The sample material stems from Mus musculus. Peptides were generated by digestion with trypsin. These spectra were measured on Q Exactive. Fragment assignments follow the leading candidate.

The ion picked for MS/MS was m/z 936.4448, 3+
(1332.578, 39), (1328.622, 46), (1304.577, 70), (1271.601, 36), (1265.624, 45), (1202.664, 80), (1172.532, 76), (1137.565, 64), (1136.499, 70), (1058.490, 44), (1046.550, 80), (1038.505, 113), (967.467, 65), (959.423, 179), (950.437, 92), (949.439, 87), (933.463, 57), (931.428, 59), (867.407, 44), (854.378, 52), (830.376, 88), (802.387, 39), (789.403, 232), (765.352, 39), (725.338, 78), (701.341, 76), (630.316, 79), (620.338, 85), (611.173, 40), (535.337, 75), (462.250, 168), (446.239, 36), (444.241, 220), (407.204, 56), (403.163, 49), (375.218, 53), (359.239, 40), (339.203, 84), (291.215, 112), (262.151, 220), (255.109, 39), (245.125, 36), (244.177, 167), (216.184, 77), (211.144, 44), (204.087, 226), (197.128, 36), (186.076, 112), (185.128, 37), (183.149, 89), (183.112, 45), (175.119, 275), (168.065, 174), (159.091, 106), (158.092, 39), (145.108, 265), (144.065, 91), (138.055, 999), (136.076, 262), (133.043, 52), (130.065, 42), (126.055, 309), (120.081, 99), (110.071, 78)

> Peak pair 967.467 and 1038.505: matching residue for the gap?
Here the gap is 71.038, a match for alanine (A) with its residue mass of 71.037.

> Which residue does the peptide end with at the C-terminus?
Arginine (R)

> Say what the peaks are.
133.043 immonium C(cam)
136.076 immonium Y
158.092 y1-NH3
175.119 y1
339.203 internal-PLQ
403.163 internal-LEC(+57.02)
701.341 b6
725.338 y5
802.387 a7
830.376 b7
854.378 y6
931.428 a8
949.439 y7-H2O
950.437 y7-NH3
959.423 b8
967.467 y7
1038.505 y8
1058.490 b9
1137.565 y9
1172.532 b10
1265.624 y10
1304.577 a11
1332.578 b11

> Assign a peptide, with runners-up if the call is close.
- RLEC(+57.02)AAEEVNC(+57.02)PLQVALEC(+57.02)LYNR | 0.99

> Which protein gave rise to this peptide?
Tektin-5 (Tekt5, G5E8A8), residues 176 to 198.

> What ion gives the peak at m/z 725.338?
Identity of m/z 725.338: y5 - the last 5 residues (CLYNR), charge 1+.